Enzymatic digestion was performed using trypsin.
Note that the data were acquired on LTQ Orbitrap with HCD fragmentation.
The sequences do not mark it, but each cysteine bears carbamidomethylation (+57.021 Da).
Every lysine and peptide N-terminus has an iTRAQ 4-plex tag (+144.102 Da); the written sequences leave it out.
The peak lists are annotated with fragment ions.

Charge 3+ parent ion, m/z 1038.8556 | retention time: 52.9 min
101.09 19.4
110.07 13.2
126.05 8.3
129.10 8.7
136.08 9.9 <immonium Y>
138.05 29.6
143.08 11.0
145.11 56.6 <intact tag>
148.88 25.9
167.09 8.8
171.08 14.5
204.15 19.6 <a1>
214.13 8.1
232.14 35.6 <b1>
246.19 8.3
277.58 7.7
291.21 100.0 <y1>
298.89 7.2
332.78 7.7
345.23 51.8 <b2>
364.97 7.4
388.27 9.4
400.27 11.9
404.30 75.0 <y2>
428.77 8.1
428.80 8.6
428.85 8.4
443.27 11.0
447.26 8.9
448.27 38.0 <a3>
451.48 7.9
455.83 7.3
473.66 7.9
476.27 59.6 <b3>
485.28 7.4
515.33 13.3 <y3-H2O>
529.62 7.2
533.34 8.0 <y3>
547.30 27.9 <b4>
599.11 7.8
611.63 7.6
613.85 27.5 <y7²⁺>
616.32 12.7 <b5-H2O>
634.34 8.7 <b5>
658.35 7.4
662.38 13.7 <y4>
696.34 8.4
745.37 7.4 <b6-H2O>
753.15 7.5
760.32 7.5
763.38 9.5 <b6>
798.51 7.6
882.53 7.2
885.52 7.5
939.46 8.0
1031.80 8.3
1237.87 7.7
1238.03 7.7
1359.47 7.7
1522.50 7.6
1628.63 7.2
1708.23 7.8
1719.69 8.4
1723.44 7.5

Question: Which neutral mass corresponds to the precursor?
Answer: 3113.545 Da, the result of (m/z minus 1.00728) times 3.

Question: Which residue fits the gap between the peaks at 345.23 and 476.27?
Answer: The interval measures 131.04 and matches methionine (M), residue mass 131.04.

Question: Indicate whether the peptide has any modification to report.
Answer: Modifications to report: none.

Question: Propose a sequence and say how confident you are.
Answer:
* SLMASEEEYSTKEDKYEEEIK (99%)

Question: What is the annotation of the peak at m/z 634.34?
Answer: You are looking at b5 at m/z 634.34, which corresponds to the first 5 residues (SLMAS), charge 1+.

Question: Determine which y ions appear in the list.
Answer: y1, y2, y3, y4 and y7.

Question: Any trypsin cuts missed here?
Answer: 2 in total, after K12 and K15.